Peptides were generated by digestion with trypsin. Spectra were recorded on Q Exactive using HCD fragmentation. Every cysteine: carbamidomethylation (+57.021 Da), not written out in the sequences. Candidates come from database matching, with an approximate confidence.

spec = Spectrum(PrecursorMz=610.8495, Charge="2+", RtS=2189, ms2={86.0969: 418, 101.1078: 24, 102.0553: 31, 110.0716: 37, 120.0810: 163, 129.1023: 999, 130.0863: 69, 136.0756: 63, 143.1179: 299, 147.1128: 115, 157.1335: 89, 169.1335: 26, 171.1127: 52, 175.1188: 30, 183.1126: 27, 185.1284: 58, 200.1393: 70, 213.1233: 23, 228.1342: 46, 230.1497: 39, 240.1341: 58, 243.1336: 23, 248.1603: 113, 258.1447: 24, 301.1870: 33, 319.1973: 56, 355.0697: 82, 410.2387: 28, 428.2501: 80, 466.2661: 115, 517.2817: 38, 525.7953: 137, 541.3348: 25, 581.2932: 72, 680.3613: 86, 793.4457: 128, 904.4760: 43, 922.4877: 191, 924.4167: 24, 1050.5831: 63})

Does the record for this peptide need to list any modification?
Negative.

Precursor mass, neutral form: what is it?
1219.684 Da; that is (m/z − 1.00728) times 2.

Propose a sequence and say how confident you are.
GIKELVDFATK
Confidence: 0.99

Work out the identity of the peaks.
  129.10 y1-H2O
  86.10 imm. L/I
  143.12 a2
  922.49 y8
  120.08 imm. F
  525.80 y9²⁺
  793.45 y7
  147.11 y1
  466.27 y4
  248.16 y2
  680.36 y6
  428.25 b4
  581.29 y5
  130.09 y1-NH3
  1050.58 y9
  240.13 int. KE-H2O
  319.20 y3
  171.11 b2
  904.48 y8-H2O
  230.15 y2-H2O
  517.28 y9-NH3²⁺
  301.19 y3-H2O
  102.06 imm. E
  410.24 b4-H2O
  541.33 b5
  258.14 int. KE
  101.11 imm. K
  243.13 int. EL